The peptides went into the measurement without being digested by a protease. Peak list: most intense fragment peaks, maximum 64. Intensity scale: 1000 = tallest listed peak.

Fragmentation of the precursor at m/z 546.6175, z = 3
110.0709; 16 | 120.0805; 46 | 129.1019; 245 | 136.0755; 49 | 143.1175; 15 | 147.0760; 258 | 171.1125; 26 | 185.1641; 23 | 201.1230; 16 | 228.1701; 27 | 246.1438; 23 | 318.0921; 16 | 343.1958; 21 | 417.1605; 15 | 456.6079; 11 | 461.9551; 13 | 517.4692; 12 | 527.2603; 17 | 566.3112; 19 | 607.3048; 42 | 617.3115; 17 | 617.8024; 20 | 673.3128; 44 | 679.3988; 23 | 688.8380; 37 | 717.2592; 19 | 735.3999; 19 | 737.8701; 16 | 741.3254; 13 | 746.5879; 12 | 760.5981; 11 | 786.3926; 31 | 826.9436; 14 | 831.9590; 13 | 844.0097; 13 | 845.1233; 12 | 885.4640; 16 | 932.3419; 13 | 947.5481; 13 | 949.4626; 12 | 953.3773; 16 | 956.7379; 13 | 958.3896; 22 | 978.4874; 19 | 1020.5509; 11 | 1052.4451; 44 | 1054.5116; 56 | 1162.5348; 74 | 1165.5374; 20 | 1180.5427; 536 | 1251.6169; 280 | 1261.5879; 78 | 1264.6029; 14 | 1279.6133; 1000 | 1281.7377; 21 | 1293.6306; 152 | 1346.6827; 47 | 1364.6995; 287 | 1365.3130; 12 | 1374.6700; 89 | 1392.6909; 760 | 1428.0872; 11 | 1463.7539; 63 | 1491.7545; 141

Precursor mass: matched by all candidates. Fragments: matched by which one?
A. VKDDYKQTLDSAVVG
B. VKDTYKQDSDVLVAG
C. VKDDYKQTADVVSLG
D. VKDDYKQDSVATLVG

B fits best.

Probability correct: 0.99
Explained peaks: [(147.0760, "y2"), (246.1438, "y3"), (228.1701, "b2"), (343.1958, "b3"), (607.3048, "b5"), (735.3999, "b6"), (978.4874, "b8"), (1180.5427, "b10"), (1279.6133, "b11"), (1392.6909, "b12"), (1491.7545, "b13"), (1162.5348, "b10-H2O"), (1261.5879, "b11-H2O"), (1374.6700, "b12-H2O"), (737.8701, "b13-NH3 2+"), (1251.6169, "a11"), (1364.6995, "a12"), (143.1175, "internal VA-CO"), (171.1125, "internal VA"), (318.0921, "internal DSD"), (417.1605, "internal DSDV"), (136.0755, "immonium Y")]